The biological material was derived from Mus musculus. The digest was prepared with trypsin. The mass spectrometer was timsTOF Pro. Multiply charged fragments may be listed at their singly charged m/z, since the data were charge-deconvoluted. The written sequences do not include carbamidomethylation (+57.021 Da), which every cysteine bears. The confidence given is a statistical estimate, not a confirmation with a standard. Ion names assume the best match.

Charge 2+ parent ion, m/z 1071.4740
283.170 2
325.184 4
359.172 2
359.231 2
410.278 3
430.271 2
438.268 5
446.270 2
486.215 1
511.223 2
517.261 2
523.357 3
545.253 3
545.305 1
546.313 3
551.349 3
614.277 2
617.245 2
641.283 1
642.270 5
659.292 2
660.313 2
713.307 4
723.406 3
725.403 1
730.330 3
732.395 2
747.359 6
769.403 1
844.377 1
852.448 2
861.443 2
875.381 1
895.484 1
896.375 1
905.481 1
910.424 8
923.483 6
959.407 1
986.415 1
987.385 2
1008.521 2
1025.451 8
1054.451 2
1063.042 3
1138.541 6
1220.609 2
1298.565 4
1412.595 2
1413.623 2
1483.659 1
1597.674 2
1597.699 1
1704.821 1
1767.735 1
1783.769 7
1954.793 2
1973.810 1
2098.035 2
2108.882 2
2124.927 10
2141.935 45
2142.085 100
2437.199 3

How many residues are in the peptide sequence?
Number of residues: 19.

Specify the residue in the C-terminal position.
Arginine, i.e. R.

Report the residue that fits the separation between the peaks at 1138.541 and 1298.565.
Gap of 160.024 observed, consistent with residue mass 160.031 for cysteine (C) with carbamidomethylation.

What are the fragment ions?
  430.27 y4
  545.31 y5 +D
  747.36 y7 +SD
  910.42 y8 +Y
  1025.45 y9 +D
  1138.54 y10 +L
  1298.57 y11 +C
  1412.60 y12 +N
  1483.66 y13 +A
  1597.70 y14 +N
  1783.77 y15 +W
  986.42 y17²⁺ +GM
  359.17 b4
  545.25 b5 +W
  659.29 b6 +N
  730.33 b7 +A
  844.38 b8 +N
  1954.79 y17-NH3
  641.28 b6-H2O
  642.27 b6-NH3
  713.31 b7-NH3
  987.39 b9-NH3
  517.26 a5
  2141.94 precursor

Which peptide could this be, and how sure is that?
GIGMWNANCLDYSDDALAR, almost certain, 99%